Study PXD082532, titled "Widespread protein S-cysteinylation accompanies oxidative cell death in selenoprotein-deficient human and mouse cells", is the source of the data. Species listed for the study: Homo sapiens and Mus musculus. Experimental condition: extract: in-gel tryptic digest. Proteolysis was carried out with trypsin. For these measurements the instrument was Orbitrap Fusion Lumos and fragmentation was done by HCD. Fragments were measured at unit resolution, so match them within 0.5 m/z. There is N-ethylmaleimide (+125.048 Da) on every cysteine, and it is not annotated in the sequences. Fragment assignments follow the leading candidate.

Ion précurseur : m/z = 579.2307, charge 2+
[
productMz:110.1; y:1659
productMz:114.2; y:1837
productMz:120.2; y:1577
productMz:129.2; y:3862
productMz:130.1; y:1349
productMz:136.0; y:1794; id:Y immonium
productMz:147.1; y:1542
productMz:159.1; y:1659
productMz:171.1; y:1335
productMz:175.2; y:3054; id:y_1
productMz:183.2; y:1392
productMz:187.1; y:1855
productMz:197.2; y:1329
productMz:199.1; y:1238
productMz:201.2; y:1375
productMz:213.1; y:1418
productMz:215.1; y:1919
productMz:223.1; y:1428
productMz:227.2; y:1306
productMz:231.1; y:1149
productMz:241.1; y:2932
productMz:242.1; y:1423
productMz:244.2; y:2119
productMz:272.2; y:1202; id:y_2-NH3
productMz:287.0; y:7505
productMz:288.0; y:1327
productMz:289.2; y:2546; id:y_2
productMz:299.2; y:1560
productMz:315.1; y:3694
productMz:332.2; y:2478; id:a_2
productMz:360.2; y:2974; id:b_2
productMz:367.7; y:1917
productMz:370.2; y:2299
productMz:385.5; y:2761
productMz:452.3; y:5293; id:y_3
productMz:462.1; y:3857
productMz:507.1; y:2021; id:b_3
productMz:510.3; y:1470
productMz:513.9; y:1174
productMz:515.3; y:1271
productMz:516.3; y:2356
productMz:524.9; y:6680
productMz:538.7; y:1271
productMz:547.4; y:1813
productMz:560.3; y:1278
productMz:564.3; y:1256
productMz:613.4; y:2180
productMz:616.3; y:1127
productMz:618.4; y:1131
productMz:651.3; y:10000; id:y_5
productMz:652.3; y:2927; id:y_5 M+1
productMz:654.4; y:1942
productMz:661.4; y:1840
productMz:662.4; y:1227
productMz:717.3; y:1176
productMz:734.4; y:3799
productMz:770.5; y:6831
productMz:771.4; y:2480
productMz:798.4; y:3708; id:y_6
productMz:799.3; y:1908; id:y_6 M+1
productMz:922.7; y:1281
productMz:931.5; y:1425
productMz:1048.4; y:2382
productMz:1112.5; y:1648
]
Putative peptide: CMM(ox)AQYNR
Confidence: high, 99%
Mods: oxidation on M3 | Elemental formula: C46H72N14O15S3 | Theoretical neutral mass: 1156.4464 Da | Precursor mass error: +0.4 ppm | Measured neutral mass: 1156.447 Da